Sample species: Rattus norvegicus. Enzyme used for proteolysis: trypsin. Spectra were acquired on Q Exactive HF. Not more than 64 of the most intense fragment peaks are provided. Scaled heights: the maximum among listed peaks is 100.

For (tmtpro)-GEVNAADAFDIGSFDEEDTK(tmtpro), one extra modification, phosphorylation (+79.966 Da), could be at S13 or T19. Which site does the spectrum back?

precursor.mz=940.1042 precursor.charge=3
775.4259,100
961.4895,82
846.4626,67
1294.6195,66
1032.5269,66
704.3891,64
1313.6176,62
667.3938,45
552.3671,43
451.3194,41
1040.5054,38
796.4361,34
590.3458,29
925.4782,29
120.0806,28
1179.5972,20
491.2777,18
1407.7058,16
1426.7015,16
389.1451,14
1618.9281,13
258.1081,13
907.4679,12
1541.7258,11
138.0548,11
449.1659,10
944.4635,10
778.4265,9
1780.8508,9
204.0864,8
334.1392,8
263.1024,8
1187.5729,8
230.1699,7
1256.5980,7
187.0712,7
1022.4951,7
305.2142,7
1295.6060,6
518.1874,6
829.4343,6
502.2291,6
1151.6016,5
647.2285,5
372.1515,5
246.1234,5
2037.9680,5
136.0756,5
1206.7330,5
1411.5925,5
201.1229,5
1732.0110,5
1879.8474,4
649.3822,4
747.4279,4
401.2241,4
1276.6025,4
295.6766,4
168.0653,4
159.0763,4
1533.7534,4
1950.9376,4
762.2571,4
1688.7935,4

Ion evidence (y2 at 552.3671, y3 at 667.3938 and y6 at 1040.5054) fits S13, not T19. The peptide is (tmtpro)-GEVNAADAFDIGS(ph)FDEEDTK(tmtpro); the site is S13.

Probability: 0.99
Annotated peaks: 120.0806 imm. F | 159.0763 int(AD-CO) | 187.0712 int(AD) | 258.1081 int(AAD) | 263.1024 int(FD) | 305.2142 cleaved tag | 334.1392 int(DAF) | 372.1515 int(NAAD) | 449.1659 int(DAFD) | 451.3194 y1 | 491.2777 b2 | 552.3671 y2 | 590.3458 b3 | 649.3822 y3-H2O | 667.3938 y3 | 704.3891 b4 | 747.4279 a5 | 775.4259 b5 | 778.4265 y4-H2O | 796.4361 y4 | 829.4343 b6-NH3 | 846.4626 b6 | 907.4679 y5-H2O | 925.4782 y5 | 944.4635 b7-NH3 | 961.4895 b7 | 1022.4951 y6-H2O | 1032.5269 b8 | 1040.5054 y6 | 1151.6016 a9 | 1179.5972 b9 | 1187.5729 y7 | 1256.5980 y8-H3PO4 | 1276.6025 b10-H2O | 1294.6195 b10 | 1313.6176 y9-H3PO4 | 1407.7058 b11 | 1411.5925 y9 | 1426.7015 y10-H3PO4 | 1533.7534 b13-H3PO4 | 1541.7258 y11-H3PO4 | 1688.7935 y12-H3PO4